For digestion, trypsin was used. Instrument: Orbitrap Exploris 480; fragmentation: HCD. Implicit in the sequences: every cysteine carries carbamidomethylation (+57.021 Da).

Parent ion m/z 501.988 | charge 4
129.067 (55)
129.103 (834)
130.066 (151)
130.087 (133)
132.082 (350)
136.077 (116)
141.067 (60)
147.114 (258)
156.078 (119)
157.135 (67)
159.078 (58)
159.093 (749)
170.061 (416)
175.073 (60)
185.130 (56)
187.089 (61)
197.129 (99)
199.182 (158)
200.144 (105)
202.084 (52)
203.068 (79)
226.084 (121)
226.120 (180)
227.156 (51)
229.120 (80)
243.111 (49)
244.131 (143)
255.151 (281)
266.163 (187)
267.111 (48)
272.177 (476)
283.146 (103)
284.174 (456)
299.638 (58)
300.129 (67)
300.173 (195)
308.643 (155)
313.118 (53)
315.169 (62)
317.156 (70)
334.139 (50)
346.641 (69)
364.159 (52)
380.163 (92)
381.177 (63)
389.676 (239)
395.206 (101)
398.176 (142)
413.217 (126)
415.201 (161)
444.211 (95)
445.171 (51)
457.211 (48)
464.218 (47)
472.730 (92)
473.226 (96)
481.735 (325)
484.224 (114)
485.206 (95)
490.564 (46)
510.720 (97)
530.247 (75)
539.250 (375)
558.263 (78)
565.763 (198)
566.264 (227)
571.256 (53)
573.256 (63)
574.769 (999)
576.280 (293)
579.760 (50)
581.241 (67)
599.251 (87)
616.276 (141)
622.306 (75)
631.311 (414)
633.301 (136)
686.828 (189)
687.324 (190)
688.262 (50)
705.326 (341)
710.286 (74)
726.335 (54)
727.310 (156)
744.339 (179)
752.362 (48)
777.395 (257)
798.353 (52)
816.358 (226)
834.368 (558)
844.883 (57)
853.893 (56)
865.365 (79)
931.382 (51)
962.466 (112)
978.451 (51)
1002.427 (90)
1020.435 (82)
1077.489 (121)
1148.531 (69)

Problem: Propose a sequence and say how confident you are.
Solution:
1. WLDSNQLADKEEYEHK (prob. 0.99)

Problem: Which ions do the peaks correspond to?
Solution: 129.10 = y1-H2O, 130.09 = y1-NH3, 136.08 = immonium Y, 147.11 = y1, 157.14 = internal LA-CO, 159.09 = immonium W, 175.07 = internal DS-CO, 185.13 = internal LA, 202.08 = internal SN, 203.07 = internal DS, 229.12 = internal LD, 243.11 = internal NQ, 244.13 = internal DK, 266.16 = y2-H2O, 267.11 = internal EH, 272.18 = a2, 284.17 = y2, 300.17 = b2, 315.17 = internal ADK, 395.21 = y3-H2O, 413.22 = y3, 415.20 = b3, 444.21 = internal ADKE, 445.17 = internal DSNQ, 472.73 = y7-H2O²⁺, 473.23 = y7-NH3²⁺, 481.74 = y7²⁺, 484.22 = b4-H2O, 530.25 = y8-H2O²⁺, 539.25 = y8²⁺, 565.76 = y9-H2O²⁺, 566.26 = y9-H2O²⁺ iso1, 574.77 = y9²⁺, 576.28 = y4, 599.25 = b5-NH3, 616.28 = b5, 622.31 = y10-H2O²⁺, 631.31 = y10²⁺, 686.83 = y11-NH3²⁺, 687.32 = y11-NH3²⁺ iso1, 705.33 = y5, 727.31 = b6-NH3, 744.34 = b6, 752.36 = y12²⁺, 816.36 = y6-H2O, 834.37 = y6, 844.88 = y14-NH3²⁺, 962.47 = y7, 1077.49 = y8, 1148.53 = y9

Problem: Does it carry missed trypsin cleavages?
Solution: 1 (after K10).

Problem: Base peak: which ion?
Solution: m/z 574.769, ion y9²⁺, the last 9 residues (ADKEEYEHK), charge 2+.